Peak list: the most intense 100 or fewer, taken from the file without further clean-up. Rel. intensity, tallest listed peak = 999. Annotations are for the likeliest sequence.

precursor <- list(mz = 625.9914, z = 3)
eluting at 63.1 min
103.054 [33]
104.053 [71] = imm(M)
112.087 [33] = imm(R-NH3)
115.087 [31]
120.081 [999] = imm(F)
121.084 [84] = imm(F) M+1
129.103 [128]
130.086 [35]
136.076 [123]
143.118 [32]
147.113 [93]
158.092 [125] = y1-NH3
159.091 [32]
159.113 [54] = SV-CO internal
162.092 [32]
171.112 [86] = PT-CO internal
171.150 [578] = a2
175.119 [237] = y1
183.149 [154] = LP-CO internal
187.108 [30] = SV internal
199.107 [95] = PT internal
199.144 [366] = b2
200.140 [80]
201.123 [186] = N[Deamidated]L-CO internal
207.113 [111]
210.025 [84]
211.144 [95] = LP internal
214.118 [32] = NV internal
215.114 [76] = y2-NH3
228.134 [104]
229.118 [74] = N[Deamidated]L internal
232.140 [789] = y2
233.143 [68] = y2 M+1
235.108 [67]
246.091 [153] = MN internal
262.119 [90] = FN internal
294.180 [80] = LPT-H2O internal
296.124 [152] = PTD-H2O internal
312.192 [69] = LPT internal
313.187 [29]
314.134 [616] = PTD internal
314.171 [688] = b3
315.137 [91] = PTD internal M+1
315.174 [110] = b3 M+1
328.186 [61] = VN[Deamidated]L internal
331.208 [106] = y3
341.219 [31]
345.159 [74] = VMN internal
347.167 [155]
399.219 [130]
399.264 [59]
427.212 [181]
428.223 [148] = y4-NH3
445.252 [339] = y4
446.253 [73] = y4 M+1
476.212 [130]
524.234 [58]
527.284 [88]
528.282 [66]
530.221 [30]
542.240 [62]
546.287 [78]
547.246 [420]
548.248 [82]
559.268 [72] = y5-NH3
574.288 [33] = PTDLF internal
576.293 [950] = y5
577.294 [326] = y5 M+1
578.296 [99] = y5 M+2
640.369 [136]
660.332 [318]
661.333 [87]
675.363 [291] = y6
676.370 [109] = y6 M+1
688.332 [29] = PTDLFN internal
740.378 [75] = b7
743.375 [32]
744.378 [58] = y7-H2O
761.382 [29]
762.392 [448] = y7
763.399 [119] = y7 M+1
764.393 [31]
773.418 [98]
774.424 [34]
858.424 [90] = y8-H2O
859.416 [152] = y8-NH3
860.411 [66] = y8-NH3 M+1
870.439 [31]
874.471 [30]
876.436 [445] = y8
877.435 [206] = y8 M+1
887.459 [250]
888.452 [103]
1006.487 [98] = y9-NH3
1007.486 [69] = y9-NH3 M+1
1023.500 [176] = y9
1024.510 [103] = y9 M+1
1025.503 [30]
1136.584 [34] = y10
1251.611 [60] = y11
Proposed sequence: VVN[Deamidated]LPTDLFNSVMNVGR [very high, 99%]
Modified residues: deamidation on N3
Molecular formula: C82H134N22O26S
Theoretical neutral mass: 1874.9560 Da
Error: -2.0 ppm
Intensity explained: 75%
Measured neutral mass: 1874.952 Da
Order not fixed by the main ion series: L4-T6

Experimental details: The biological material was derived from Homo sapiens. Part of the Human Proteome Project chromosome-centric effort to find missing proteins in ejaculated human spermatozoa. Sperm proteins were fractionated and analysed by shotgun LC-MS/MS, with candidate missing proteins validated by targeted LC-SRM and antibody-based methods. The proteins underwent trypsin digestion. Fragmented using HCD.